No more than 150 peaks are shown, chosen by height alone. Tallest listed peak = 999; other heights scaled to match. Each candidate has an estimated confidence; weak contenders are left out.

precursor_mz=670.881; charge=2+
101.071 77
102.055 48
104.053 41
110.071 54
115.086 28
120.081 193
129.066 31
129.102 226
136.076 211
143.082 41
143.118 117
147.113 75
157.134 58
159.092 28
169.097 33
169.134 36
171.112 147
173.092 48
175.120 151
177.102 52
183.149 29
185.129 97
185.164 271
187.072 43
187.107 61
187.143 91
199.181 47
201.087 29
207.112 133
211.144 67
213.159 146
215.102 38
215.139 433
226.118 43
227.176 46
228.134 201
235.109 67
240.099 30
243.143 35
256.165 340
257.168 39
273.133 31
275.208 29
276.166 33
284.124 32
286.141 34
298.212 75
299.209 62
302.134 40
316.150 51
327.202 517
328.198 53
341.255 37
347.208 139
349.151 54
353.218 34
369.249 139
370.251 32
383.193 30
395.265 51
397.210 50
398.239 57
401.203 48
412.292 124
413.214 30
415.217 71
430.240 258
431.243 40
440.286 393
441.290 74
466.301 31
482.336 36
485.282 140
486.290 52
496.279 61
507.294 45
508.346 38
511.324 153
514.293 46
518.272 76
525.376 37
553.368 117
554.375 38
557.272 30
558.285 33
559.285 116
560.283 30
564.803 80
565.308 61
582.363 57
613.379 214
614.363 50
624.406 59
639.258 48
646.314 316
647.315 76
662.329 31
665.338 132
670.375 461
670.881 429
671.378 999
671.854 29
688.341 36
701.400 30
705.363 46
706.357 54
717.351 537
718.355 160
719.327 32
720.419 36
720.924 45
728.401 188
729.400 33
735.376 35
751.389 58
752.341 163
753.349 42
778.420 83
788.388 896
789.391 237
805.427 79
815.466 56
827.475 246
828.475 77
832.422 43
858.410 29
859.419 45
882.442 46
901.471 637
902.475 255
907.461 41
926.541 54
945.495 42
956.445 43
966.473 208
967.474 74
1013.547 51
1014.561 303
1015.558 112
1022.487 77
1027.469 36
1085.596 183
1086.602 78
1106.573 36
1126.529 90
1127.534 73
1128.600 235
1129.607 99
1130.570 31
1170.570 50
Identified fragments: 175.120: y_1 +R | 430.240: y_4 +PTG | 559.285: y_5 +E | 646.314: y_6 +S | 717.351: y_7 +A | 788.388: y_8 +A | 901.471: y_9 +L | 1014.561: y_10 +L | 1085.596: y_11 +A | 143.082: b_2 +AA | 256.165: b_3 +I | 327.202: b_4 +A | 440.286: b_5 +L | 553.368: b_6 +L | 624.406: b_7 +A | 413.214: y_4-NH3 | 115.086: a_2 | 299.209: a_4 | 412.292: a_5 | 525.376: a_6 | 670.881: parent^2+ | 298.212: int IAL | 369.249: int AIAL | 102.055: E immonium | 257.168: b_3 isotope | 370.251: int AIAL isotope | 431.243: y_4 isotope | 441.290: b_5 isotope | 554.375: b_6 isotope | 560.283: y_5 isotope | 647.315: y_6 isotope | 718.355: y_7 isotope | 789.391: y_8 isotope | 902.475: y_9 isotope | 1015.558: y_10 isotope | 1086.602: y_11 isotope
Sequence: AAIALLAASEPTGR 99%
Modified residues: none | Molecular formula: C58H101N17O19 | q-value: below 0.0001 | Precursor neutral mass: 1339.747 Da | Order taken from the database: P11-G13

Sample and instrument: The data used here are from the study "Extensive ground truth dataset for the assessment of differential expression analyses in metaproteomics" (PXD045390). Proteins were proteolysed with trypsin. Peptides were fragmented with HCD and the spectra were recorded on Orbitrap Exploris 480.